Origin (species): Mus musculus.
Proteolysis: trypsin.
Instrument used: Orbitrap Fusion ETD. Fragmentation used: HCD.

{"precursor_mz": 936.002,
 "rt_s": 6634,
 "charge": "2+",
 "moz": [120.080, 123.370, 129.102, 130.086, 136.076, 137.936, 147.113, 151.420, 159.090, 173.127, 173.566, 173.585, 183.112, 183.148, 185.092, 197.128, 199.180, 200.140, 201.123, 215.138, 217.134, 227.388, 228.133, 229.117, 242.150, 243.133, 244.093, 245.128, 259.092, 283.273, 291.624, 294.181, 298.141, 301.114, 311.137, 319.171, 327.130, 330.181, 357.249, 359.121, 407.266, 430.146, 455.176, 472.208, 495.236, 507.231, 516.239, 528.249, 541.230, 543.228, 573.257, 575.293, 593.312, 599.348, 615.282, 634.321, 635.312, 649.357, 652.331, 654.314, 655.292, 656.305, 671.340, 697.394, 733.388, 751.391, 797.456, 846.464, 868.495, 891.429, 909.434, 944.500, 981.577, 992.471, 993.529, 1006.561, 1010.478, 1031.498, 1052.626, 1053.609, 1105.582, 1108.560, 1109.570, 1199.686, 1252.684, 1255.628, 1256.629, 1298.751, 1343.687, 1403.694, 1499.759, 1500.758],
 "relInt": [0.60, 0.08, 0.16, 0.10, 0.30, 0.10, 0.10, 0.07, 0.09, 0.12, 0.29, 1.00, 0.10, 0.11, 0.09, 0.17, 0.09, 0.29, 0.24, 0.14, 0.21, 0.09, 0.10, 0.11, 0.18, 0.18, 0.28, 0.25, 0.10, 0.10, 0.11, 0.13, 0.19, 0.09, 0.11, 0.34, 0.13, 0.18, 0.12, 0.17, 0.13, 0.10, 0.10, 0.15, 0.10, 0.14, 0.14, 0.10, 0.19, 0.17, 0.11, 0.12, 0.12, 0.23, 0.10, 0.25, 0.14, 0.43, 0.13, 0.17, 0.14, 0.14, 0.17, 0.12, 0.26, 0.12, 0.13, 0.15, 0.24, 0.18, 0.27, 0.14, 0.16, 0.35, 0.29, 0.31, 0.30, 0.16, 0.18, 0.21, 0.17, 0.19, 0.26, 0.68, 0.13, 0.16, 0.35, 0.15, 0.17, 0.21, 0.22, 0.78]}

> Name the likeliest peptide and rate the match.
LDQDTVFALANYILFK (confident, 99%)

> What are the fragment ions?
y(1) +K (147.113), y(2) +F (294.181), y(3) +L (407.266), y(6) +NYI (797.456), y(7) +A (868.495), y(8) +L (981.577), y(10) +FA (1199.686), y(11) +V (1298.751), b(2) +LD (229.117), b(4) +QD (472.208), b(5) +T (573.257), y(1)-H2O (129.102), y(1)-NH3 (130.086), b(4)-NH3 (455.176), b(6)-H2O (654.314), b(6)-NH3 (655.292), a(2) (201.123), internal-DQD (359.121), immonium F (120.080), immonium Y (136.076)

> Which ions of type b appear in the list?
b2, b4 and b5.

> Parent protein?
Alpha-1-antitrypsin 1-1 (Serpina1a, P07758), residues 194 to 209; it is shared, with other genes numbering 3.